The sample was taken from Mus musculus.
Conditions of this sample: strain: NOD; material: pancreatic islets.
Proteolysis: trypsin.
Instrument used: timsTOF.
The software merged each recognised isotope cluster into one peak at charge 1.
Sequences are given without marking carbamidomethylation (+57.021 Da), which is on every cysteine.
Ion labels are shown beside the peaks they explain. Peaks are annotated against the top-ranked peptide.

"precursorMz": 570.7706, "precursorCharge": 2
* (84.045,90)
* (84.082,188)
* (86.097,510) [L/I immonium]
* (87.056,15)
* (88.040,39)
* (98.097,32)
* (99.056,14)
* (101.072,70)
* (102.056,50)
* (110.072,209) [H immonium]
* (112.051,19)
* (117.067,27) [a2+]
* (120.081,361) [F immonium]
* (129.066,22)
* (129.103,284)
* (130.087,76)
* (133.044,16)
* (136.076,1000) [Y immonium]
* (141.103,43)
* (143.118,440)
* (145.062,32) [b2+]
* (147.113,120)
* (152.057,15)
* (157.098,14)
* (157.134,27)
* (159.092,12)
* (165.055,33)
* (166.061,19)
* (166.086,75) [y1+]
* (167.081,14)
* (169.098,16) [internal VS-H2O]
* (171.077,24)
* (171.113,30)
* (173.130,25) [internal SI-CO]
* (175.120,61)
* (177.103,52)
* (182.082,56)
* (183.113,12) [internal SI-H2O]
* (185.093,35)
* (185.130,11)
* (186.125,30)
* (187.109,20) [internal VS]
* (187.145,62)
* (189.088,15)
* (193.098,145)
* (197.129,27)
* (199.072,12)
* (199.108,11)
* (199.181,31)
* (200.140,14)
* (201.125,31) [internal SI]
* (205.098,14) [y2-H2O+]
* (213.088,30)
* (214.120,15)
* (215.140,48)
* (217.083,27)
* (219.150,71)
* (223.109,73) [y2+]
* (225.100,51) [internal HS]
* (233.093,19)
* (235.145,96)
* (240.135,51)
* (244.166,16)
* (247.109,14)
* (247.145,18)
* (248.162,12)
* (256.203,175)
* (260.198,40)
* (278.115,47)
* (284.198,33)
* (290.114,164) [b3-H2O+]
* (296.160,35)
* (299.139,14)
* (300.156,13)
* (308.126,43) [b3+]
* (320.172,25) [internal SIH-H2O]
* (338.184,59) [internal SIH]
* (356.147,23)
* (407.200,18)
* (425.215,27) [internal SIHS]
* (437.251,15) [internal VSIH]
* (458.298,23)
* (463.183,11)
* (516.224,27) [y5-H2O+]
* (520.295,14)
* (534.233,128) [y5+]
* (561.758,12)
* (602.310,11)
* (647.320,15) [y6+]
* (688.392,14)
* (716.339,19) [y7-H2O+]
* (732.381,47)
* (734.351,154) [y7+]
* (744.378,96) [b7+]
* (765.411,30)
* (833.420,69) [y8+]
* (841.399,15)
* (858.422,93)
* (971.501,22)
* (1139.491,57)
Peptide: GSYVSIHSSGF, probability 99%
Elemental formula: C51H73N13O17
Error: +1.7 ppm
Intensity explained: 49%
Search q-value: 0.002
Measured neutral mass: 1139.527 Da
Cleavage: one end was not made by the enzyme